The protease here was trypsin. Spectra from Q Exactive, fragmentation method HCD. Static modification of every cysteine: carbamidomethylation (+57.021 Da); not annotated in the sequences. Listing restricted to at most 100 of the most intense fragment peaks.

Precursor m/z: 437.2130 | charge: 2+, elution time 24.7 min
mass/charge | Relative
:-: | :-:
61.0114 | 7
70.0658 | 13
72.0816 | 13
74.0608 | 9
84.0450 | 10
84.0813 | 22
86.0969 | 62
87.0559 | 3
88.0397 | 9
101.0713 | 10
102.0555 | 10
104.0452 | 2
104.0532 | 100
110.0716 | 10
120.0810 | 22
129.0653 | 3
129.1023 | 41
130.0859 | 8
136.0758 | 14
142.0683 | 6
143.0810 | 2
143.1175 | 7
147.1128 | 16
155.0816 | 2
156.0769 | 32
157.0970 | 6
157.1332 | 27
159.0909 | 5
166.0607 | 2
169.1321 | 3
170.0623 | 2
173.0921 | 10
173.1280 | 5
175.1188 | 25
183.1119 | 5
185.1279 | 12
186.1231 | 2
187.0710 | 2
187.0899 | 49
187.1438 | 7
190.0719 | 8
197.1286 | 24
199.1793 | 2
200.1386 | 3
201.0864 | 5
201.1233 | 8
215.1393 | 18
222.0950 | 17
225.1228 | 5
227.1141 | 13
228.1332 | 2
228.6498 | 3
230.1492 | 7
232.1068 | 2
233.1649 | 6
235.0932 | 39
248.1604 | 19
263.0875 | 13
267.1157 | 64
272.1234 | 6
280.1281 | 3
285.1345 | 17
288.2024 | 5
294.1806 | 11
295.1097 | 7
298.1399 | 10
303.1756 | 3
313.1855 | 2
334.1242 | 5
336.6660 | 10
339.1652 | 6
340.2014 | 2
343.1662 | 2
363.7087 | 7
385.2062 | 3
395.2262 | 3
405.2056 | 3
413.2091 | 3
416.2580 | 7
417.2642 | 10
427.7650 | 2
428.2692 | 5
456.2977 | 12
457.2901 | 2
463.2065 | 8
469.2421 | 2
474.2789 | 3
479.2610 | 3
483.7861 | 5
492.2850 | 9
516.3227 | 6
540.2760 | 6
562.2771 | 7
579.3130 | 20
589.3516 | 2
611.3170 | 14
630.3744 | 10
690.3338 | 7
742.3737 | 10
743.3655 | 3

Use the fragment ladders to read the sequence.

Precursor m/z = 437.2130, charge = 2+, neutral mass = 872.411 Da.

Here is the y series, read from the C-terminus and starting from water plus a proton (19.018):
y1 147.1128: +128.0950 = K
y2 294.1806: +147.0678 = F
y3 395.2262: +101.0456 = T
y4 492.2850: +97.0588 = P
y5 579.3130: +87.0280 = S
y6 742.3737: +163.0607 = Y
Spacing between the final y ion and MH+: 131.05 = M

Spectrum assigned to MYSPTFK (calc. 872.410 Da).

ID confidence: almost certain, 99%
Assigned peaks: 147.11: y1 | 294.18: y2 | 395.23: y3 | 492.29: y4 | 579.31: y5 | 742.37: y6 | 295.11: b2 | 129.10: y1-H2O | 130.09: y1-NH3 | 562.28: y5-NH3 | 267.12: a2 | 70.07: Imm-P | 74.06: Imm-T | 84.08: Imm-K-NH3 | 104.05: Imm-M | 120.08: Imm-F | 136.08: Imm-Y